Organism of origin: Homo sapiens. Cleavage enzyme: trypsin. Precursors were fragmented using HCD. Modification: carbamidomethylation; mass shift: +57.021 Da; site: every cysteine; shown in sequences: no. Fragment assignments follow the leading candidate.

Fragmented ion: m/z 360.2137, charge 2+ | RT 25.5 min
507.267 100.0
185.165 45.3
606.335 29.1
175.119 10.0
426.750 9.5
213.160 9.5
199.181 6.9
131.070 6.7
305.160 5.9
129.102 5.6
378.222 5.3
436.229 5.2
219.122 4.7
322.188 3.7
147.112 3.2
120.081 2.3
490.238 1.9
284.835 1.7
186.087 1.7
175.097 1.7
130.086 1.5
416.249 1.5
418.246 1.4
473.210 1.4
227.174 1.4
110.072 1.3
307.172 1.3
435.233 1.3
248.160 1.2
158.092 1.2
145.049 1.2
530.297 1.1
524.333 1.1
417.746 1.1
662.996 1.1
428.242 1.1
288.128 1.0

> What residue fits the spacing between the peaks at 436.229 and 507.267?
Gap of 71.038 observed, consistent with residue mass 71.037 for alanine (A).

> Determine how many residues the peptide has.
6 residues.

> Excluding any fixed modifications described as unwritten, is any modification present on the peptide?
No reportable modification.

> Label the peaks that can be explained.
120.081	imm. F
158.092	y1-17
175.119	y1
185.165	a2
186.087	int AN
213.160	b2
305.160	y2-17
322.188	y2
436.229	y3
490.238	y4-17
507.267	y4
606.335	y5

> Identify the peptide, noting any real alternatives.
LVANFR [99%]

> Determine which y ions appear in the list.
y1, y2, y3, y4 and y5.